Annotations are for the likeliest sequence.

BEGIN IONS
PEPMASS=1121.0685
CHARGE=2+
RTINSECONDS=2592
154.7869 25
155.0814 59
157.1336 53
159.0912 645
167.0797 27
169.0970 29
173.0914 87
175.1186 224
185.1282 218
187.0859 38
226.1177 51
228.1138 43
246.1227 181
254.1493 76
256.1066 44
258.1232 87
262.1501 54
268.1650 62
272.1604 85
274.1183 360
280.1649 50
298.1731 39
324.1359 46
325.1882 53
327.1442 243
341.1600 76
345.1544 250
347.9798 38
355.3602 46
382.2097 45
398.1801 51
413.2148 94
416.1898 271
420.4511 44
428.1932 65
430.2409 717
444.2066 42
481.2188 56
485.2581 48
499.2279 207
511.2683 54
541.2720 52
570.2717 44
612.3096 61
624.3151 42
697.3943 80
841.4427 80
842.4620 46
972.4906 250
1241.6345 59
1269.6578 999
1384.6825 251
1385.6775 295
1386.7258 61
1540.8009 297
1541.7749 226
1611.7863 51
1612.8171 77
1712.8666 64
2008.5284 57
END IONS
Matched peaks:
175.1186,y1
262.1501,y2
430.2409,y4
697.3943,y7
841.4427,y9
1384.6825,y14
1540.8009,y16
1611.7863,y17
1712.8666,y18
185.1282,b2
272.1604,b3
972.4906,b10
1269.6578,b13
413.2148,y4-NH3
254.1493,b3-H2O
511.2683,b5-H2O
612.3096,b6-H2O
157.1336,a2
155.0814,int. GP
169.0970,int. PA
173.0914,int. AT
246.1227,int. SW-CO
256.1066,int. SW-H2O
258.1232,int. WA
268.1650,int. GPI
274.1183,int. SW
280.1649,int. PSL-H2O
298.1731,int. PSL
327.1442,int. ASW-H2O
345.1544,int. ASW
416.1898,int. ASWA
159.0912,imm(W)
1385.6775,y14 isotope
Ranking: {"IASWATAGVDPSLMGSGPIPASR": 0.99}
Molecular formula: C98H157N27O31S; Backbone bonds with an ion: 13 of 22; Neutral mass: 2240.122 Da; Order taken from the database: I1-A2, W4-A5, G8-V9, P11-L13, G15-S16, G17-I19, P20-A21

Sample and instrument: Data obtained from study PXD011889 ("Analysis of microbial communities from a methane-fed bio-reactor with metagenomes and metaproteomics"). Microbial communities from a methane-fed bioreactor using selenate as the electron acceptor were studied to link community members to methane oxidation and selenate reduction. Metagenomes from biological replicates served as the protein database for metaproteomic detection of expressed proteins. Urea lysis with sonication, reduction/alkylation, two-step trypsin digestion, high-pH reverse-phase fractionation pooled into four fractions; nanoLC (EASY-nLC 1000) C18 gradient, NSI, Q Exactive Plus data-dependent MS/MS (top 20). Sample conditions: organism: bioreactor microbial community (Methylocystis, Pseudoxanthomonas, Meiothermus); treatment: methane with selenate as electron acceptor. The proteins were cleaved with trypsin. For these measurements the instrument was Q Exactive Plus and fragmentation was done by HCD.